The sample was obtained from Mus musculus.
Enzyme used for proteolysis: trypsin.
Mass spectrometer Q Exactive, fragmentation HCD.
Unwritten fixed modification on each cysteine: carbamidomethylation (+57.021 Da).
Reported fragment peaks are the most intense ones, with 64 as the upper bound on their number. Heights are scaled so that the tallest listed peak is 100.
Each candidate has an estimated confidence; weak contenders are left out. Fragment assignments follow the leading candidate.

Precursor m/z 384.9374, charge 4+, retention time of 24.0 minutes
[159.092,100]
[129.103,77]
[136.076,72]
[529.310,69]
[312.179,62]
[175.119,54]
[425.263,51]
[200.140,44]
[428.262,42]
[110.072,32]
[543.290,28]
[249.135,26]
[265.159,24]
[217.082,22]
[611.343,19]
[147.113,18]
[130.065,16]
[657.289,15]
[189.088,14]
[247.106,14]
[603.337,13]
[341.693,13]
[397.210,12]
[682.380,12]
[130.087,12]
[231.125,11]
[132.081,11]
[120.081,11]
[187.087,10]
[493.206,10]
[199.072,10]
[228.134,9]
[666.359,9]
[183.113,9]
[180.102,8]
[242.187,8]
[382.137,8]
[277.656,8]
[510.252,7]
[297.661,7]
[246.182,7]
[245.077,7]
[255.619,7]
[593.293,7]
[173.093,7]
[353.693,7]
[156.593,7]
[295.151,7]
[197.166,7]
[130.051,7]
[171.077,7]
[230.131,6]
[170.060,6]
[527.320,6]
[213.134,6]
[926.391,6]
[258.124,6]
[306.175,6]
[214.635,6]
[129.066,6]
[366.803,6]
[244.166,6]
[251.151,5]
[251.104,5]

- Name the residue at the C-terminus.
  Arginine, i.e. R.

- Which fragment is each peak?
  [(175.119, "y1 +R"), (312.179, "y2 +H"), (156.593, "y2^2"), (425.263, "y3 +L"), (213.134, "y3^2"), (611.343, "y4 +W"), (306.175, "y4^2"), (682.380, "y5 +A"), (341.693, "y5^2"), (228.134, "y5^3"), (255.619, "b4^2"), (926.391, "b8"), (295.151, "y2-NH3"), (297.661, "y4-NH3^2"), (397.210, "y6-H2O^2"), (249.135, "b2-NH3"), (493.206, "b4-NH3"), (247.106, "b4-NH3^2"), (189.088, "internal ES-CO"), (199.072, "internal ES-H2O"), (217.082, "internal ES"), (230.131, "internal AW-CO"), (245.077, "internal ED"), (251.151, "internal LH"), (258.124, "internal AW"), (382.137, "internal HED"), (110.072, "imm. H"), (159.092, "imm. W")]

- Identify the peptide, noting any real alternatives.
  KHEDESEAWLHR (confidence 0.99)